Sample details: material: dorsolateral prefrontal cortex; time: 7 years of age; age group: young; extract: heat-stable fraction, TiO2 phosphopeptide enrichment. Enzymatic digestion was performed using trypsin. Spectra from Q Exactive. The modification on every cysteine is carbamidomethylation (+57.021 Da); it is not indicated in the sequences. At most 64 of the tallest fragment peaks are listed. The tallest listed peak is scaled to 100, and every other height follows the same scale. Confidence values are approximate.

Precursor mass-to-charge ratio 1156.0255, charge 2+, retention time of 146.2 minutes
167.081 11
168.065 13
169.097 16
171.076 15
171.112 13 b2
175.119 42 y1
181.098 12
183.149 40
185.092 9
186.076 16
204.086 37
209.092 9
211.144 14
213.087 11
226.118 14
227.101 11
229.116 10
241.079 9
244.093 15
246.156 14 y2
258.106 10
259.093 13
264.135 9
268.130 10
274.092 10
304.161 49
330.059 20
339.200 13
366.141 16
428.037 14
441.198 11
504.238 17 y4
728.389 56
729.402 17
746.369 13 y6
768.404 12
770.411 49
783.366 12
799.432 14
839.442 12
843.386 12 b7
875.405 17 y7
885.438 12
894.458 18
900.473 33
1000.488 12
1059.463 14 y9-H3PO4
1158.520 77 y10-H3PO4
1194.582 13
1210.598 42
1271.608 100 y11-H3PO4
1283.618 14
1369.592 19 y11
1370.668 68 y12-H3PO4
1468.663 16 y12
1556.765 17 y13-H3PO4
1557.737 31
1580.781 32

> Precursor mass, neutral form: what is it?
A neutral mass of 2310.036 Da follows from (m/z − 1.00728) × 2.

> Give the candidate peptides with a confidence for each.
GLVEEEWVIVS(+79.97)DEEIEEAR
Confidence: almost certain
Alternatives: none

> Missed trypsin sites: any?
Missed sites: 0.

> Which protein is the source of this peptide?
Ankyrin 2 (ANK2, F7H4E8, Macaca mulatta), residues 1601 to 1619 (shared; other genes: 1).

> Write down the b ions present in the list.
b2 and b7.

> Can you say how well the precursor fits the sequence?
The theoretical value, m/z 1156.0225, yields a relative error of +2.6 ppm.